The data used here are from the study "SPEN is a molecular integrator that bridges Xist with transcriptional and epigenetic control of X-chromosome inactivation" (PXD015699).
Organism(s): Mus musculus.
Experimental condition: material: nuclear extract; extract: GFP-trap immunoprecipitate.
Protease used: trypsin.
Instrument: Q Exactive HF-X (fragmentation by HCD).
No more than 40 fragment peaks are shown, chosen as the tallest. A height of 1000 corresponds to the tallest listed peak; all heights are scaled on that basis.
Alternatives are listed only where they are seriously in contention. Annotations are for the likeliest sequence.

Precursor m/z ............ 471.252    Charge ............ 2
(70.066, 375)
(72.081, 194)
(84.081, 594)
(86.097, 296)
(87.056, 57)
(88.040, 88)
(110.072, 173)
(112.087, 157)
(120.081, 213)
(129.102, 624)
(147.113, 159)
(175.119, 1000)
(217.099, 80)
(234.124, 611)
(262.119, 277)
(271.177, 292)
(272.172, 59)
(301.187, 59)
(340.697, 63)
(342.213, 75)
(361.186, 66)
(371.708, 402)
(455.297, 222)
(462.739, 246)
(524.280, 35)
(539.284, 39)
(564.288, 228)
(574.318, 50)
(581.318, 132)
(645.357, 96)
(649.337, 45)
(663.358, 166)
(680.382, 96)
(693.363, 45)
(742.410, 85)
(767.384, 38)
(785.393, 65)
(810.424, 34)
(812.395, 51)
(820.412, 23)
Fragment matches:
- 72.081: immonium V
- 87.056: a1+
- 112.087: immonium R-NH3
- 120.081: immonium F
- 175.119: y1+
- 234.124: a2+
- 262.119: b2+
- 340.697: y5++
- 361.186: b3+
- 462.739: prec-NH3++
- 564.288: y4-NH3+
- 581.318: y4+
- 663.358: y5-NH3+
- 680.382: y5+
- 767.384: b6+
- 810.424: y6-NH3+
Best candidate: NFVSYRR
ID confidence: 0.80
Lower-ranked matches: anything else 0.20